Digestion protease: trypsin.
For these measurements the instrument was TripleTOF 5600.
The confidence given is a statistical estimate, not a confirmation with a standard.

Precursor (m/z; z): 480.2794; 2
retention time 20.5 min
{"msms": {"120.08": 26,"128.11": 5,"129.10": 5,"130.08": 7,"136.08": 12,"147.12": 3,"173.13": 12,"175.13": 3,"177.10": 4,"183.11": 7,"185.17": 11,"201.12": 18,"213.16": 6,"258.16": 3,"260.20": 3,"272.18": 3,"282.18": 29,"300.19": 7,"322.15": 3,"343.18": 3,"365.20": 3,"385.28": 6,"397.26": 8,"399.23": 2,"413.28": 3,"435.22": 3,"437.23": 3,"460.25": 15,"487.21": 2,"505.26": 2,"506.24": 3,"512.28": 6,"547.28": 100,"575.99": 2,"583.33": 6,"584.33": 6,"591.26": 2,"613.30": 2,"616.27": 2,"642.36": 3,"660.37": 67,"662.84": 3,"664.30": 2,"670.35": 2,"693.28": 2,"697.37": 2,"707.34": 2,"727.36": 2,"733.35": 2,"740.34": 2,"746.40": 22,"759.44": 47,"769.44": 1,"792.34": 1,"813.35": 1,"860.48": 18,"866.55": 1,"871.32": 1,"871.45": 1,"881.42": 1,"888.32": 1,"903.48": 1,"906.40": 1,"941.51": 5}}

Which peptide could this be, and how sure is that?
* VTVISTSPR [high, 99%]

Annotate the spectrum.
173.13 a2, 183.11 b2-H2O, 185.17 int(VI-CO), 201.12 b2, 213.16 int(VI), 272.18 y2, 282.18 b3-H2O, 300.19 b3, 385.28 a4, 413.28 b4, 460.25 y4, 547.28 y5, 583.33 b6-H2O, 642.36 y6-H2O, 660.37 y6, 759.44 y7, 860.48 y8

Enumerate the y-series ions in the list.
y2, y4, y5, y6, y7 and y8.

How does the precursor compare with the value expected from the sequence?
The theoretical value, m/z 480.2796, yields a relative error of -0.5 ppm.

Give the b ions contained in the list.
b2, b3 and b4.